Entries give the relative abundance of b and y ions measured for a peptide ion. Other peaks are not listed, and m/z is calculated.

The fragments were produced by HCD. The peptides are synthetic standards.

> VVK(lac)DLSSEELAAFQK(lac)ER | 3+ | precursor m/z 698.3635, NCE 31
175.119 376 y_1
199.144 121 b_2
252.642 15 y_3^2
304.162 143 y_2
316.672 55 y_4^2
357.705 21 b_6^2
390.206 133 y_5^2
399.260 183 b_3
425.725 57 y_6^2
465.743 30 b_8^2
504.278 541 y_3
514.287 124 b_4
530.264 159 b_9^2
586.806 104 b_10^2
622.324 15 b_11^2
627.371 191 b_5
632.336 475 y_4
690.344 20 y_11^2
714.403 157 b_6
731.377 14 b_13^2
779.405 892 y_5
801.435 51 b_7
850.442 999 y_6
921.479 705 y_7
930.478 160 b_8
1034.563 149 y_8
1059.520 350 b_9
1163.605 21 y_9
1172.604 18 b_10
1243.642 27 b_11
1314.679 4 b_12
1379.680 9 y_11
1466.712 3 y_12

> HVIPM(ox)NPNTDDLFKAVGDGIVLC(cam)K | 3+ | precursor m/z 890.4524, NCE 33
147.113 203 y_1
237.135 419 b_2
307.143 246 y_2
350.219 999 b_3
354.679 22 b_6^2
420.228 282 y_3
460.226 21 b_8^2
510.750 85 b_9^2
519.296 278 y_4
594.307 135 b_5
625.777 112 b_11^2
632.380 39 y_5
682.319 51 b_12^2
689.401 295 y_6
708.350 423 b_6
755.853 38 b_13^2
804.428 100 y_7
861.450 994 y_8
919.445 114 b_8
960.518 541 y_9
1020.493 50 b_9
1031.555 325 y_10
1135.520 31 b_10
1159.650 74 y_11
1250.547 209 b_11
1363.631 117 b_12
1510.699 51 b_13

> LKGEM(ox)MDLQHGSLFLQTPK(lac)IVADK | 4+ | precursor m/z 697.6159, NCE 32
147.113 404 y_1
242.186 227 b_2
262.140 223 y_2
333.177 186 y_3
373.226 7 y_6^2
411.180 14 b_7^2
421.753 646 y_7^2
428.250 198 b_4
432.245 398 y_4
472.277 133 y_8^2
511.296 8 y_13^3
530.303 12 y_14^3
535.258 10 b_14^3
545.329 235 y_5
575.286 4 b_5
600.281 117 b_10^2
628.792 57 b_11^2
672.308 156 b_12^2
728.850 658 b_13^2
738.393 67 y_19^3
745.445 226 y_6
787.404 11 y_20^3
802.384 835 b_14^2
821.353 42 b_7
830.419 21 y_21^3
842.498 999 y_7
849.426 17 y_22^3
858.926 250 b_15^2
863.480 11 y_15^2
922.955 153 b_16^2
927.510 3 y_16^2
934.437 44 b_8
943.546 294 y_8
973.479 48 b_17^2
1022.006 6 b_18^2
1062.496 14 b_9
1071.604 52 y_9
1184.688 12 y_10
1199.555 4 b_10
1256.576 5 b_11
1263.658 13 b_22^2
1456.692 16 b_13

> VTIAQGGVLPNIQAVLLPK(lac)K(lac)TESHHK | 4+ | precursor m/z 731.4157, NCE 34
147.113 22 y_1
201.123 74 b_2
213.107 35 y_5^3
284.172 68 y_2
314.207 31 b_3
385.245 40 b_4
421.231 35 y_3
508.263 66 y_4
513.303 42 b_5
569.796 13 y_8^2
570.325 18 b_6
618.323 566 y_9^2
627.346 63 b_7
637.305 37 y_5
674.865 176 y_10^2
695.388 35 y_17^3
726.414 140 b_8
731.407 56 y_11^2
738.353 113 y_6
780.941 51 y_12^2
816.459 92 y_13^2
839.499 86 b_9
880.489 57 y_14^2
880.497 57 b_24^3
937.031 16 y_15^2
938.469 97 y_7
1042.579 53 y_17^2
1050.594 43 b_11
1138.585 60 y_8
1163.678 12 b_12
1235.638 999 y_9
1348.722 149 y_10
1461.806 115 y_11
1560.874 32 y_12
1631.911 24 y_13

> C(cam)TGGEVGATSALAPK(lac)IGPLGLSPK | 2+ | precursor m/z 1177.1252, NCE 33
147.113 36 y_1
244.166 179 y_2
319.107 110 b_3
331.198 154 y_3
376.129 54 b_4
444.282 32 y_4
501.303 147 y_5
661.261 97 b_7
711.440 157 y_7
768.461 613 y_8
881.545 193 y_9
1081.662 44 y_10
1178.714 999 y_11
1249.751 399 y_12
1362.836 146 y_13
1433.873 80 y_14
1520.905 137 y_15
1621.952 103 y_16
1692.990 51 y_17
1750.011 130 y_18

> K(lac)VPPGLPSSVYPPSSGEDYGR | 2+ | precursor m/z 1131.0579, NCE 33
175.119 200 y_1
300.192 28 b_2
395.204 226 y_3
664.403 59 b_6
799.360 69 y_15^2
967.412 85 y_9
981.466 999 y_19^2
1064.464 580 y_10
1227.528 244 y_11
1326.596 61 y_12
1597.713 469 y_15
1767.818 37 y_17
1864.871 51 y_18
1961.924 44 y_19

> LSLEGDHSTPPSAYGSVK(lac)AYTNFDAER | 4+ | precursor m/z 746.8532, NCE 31
175.119 999 y_1
201.123 814 b_2
304.162 43 y_2
314.207 191 b_3
319.151 29 y_5^2
375.199 573 y_3
443.250 187 b_4
490.226 168 y_4
508.228 256 y_8^2
567.775 108 b_11^2
611.291 28 b_12^2
615.298 20 b_6
637.294 180 y_5
646.810 51 b_13^2
682.325 318 y_18^3
693.338 65 y_11^2
751.337 675 y_6
756.852 20 b_15^2
800.368 19 b_16^2
848.054 95 y_23^3
852.385 658 y_7
940.437 528 b_9
1015.448 325 y_8
1086.485 442 y_9
1286.601 24 y_10
1292.612 45 b_13
1305.603 39 b_24^2
1529.723 203 y_13
1698.797 50 b_17

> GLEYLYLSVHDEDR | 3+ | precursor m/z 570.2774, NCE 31
171.113 999 b_2
175.119 452 y_1
210.098 7 y_3^2
290.146 189 y_2
300.155 316 b_3
336.141 186 y_5^2
385.675 67 y_6^2
419.188 233 y_3
429.191 463 y_7^2
463.219 61 b_4
485.733 311 y_8^2
534.215 240 y_4
567.265 414 y_9^2
576.303 29 b_5
588.308 3 b_10^2
623.807 176 y_10^2
645.822 20 b_11^2
671.274 428 y_5
705.338 521 y_11^2
710.343 33 b_12^2
769.860 105 y_12^2
770.343 454 y_6
826.402 47 y_13^2
857.375 751 y_7
939.482 30 b_8
970.459 369 y_8
1133.522 400 y_9
1246.606 73 y_10

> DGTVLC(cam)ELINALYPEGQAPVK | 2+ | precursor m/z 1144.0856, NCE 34
147.113 117 y_1
173.056 18 b_2
246.181 51 y_2
274.103 263 b_3
343.234 452 y_3
373.172 106 b_4
414.271 286 y_4
486.256 77 b_5
542.330 28 y_5
599.351 280 y_6
646.286 129 b_6
728.394 53 y_7
775.329 75 b_7
825.446 999 y_8
888.413 69 b_8
988.510 343 y_9
1001.497 30 b_9
1101.594 145 y_10
1172.631 102 y_11
1186.577 67 b_11
1286.674 161 y_12
1399.758 84 y_13
1512.842 38 y_14
1641.885 27 y_15
1801.915 21 y_16

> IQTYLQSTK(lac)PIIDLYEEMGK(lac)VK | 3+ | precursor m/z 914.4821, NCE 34
147.113 999 y_1
242.150 922 b_2
246.181 286 y_2
343.198 353 b_3
446.297 275 y_3
503.319 708 y_4
506.261 451 b_4
619.345 125 b_5
634.359 649 y_5
747.404 202 b_6
763.402 465 y_6
892.444 789 y_7
1055.508 863 y_8
1118.593 232 y_18^2
1135.599 182 b_9
1168.592 344 y_9
1283.619 521 y_10
1396.703 483 y_11
1606.840 300 y_13